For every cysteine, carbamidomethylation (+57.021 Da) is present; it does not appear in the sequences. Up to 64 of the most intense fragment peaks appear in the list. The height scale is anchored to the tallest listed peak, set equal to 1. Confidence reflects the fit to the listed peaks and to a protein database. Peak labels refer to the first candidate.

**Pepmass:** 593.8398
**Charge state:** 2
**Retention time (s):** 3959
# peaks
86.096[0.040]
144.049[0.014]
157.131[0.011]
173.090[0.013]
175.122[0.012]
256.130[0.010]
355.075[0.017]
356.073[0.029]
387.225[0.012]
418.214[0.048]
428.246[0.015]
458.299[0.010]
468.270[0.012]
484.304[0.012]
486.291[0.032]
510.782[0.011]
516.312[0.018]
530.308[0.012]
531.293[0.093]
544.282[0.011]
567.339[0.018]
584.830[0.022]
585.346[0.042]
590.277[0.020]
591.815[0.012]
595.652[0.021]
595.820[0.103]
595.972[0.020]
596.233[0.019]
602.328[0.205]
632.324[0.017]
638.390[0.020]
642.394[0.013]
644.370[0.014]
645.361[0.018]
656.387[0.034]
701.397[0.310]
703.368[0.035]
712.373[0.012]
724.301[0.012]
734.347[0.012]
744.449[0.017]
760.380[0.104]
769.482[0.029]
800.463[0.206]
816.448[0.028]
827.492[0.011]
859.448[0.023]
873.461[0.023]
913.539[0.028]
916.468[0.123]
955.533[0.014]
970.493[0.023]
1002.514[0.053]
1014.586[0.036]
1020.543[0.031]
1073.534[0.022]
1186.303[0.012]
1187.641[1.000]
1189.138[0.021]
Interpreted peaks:
- 86.096: Imm-L/I
- 173.090: b2
- 175.122: y1
- 256.130: b3-H2O
- 387.225: b4
- 458.299: a5
- 486.291: b5
- 531.293: y5
- 567.339: b6-H2O
- 584.830: precursor-H2O(2+)
- 602.328: y6
- 638.390: b7-H2O
- 656.387: b7
- 701.397: y7
- 769.482: b8
- 800.463: y8
- 913.539: y9
- 955.533: b10
- 1014.586: y10
Leading candidate: TATLVVAIGEGR - firm
Modified residues: none
Calculated monoisotopic mass: 1185.6717 Da
Precursor mass error: -5.6 ppm
Matched intensity: 36%
Bonds covered: 9 of 11
Protein's organism: Pseudomonas fluorescens
Order taken from the database: T1-A2, G9-E10
Probable second peptide in the scan: TGLGVDEVLER, 2+, precursor 594.32. Ions: y4 516.312, y5 645.361, y6 760.380, y7 859.448, y8 916.468

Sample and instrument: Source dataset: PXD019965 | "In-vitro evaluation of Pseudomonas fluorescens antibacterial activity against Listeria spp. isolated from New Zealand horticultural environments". Species: Pseudomonas fluorescens. Experimental condition: material: cells; medium: BHI broth; time: 24 h growth; extract: whole-cell lysate, tryptic digest. Protease for the digest: trypsin. MS instrument: TripleTOF 6600.